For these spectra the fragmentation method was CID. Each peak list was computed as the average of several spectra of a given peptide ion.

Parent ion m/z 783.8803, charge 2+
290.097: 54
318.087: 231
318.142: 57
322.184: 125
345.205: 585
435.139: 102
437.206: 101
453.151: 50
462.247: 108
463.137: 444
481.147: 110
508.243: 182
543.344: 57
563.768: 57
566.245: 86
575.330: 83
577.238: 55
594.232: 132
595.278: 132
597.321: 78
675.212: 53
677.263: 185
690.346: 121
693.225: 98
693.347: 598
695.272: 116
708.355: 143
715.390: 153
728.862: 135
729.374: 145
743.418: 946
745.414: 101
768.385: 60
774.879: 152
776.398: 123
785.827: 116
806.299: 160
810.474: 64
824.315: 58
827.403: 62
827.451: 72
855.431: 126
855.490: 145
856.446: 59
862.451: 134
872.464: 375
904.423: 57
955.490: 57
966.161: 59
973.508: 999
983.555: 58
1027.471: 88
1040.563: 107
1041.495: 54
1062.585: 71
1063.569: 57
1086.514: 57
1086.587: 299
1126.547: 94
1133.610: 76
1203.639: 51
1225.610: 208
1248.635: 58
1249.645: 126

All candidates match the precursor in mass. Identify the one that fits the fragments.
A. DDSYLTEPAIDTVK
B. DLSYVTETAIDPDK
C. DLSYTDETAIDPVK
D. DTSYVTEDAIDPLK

Answer: A (DDSYLTEPAIDTVK). Totals of matched b and y ions: 12 for A, 0 for B, 4 for C and 1 for D.

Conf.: 0.99
Labelled peaks: 462.247 y4, 575.330 y5 +I, 743.418 y7 +PA, 872.464 y8 +E, 973.508 y9 +T, 1086.587 y10 +L, 1249.645 y11 +Y, 318.087 b3 +DDS, 481.147 b4 +Y, 594.232 b5 +L, 695.272 b6 +T, 824.315 b7 +E, 855.431 y8-NH3, 955.490 y9-H2O, 463.137 b4-H2O, 677.263 b6-H2O, 806.299 b7-H2O, 290.097 a3, 453.151 a4, 597.321 internal-PAIDTV, 856.446 y8-NH3 13C